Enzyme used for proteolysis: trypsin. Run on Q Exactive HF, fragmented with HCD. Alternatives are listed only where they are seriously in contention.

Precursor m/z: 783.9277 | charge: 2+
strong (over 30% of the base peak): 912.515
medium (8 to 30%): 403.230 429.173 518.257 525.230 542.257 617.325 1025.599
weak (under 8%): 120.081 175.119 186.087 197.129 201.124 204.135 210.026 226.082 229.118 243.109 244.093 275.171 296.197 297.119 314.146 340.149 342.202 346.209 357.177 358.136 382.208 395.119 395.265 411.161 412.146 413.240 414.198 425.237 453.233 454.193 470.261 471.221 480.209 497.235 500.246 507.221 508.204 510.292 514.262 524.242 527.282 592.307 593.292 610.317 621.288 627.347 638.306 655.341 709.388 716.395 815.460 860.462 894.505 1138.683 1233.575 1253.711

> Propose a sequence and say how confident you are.
ANQDLIPVVVN[Deamidated]GAAGK (0.99)

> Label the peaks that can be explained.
{"y10": 912.515, "y6": 518.257, "b5": 542.257, "y5": 403.230, "y11": 1025.599, "b4": 429.173, "y7": 617.325, "b5-NH3": 525.230, "y8": 716.395, "b6": 655.341, "b4-NH3": 412.146, "int(QDL)": 357.177, "int(QD)": 244.093, "a5": 514.262, "int(PVV)": 296.197, "int(NQD)": 358.136, "b3": 314.146, "int(NQ)": 243.109, "b2": 186.087, "y13": 1253.711, "int(PVVV)": 395.265, "y12": 1138.683, "int(NQDL)": 471.221, "int(DL)": 229.118, "int(DLI)": 342.202, "b3-NH3": 297.119, "b5-H2O": 524.242, "a6": 627.347, "y2": 204.135, "y4": 346.209, "int(PV)": 197.129, "y9": 815.460, "y3": 275.171, "b4-H2O": 411.161, "int(PVVVN[Deamidated])": 510.292, "int(VVVN[Deamidated])": 413.240, "int(DL-CO)": 201.124, "int(QDLI)": 470.261}

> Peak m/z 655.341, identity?
m/z 655.341: b6, the first 6 residues (ANQDLI), charge 1+.

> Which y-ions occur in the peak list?
y2, y3, y4, y5, y6, y7, y8, y9, y10, y11, y12 and y13.

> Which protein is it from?
4-hydroxy-tetrahydrodipicolinate reductase (dapB, P72642), residues 2 to 17.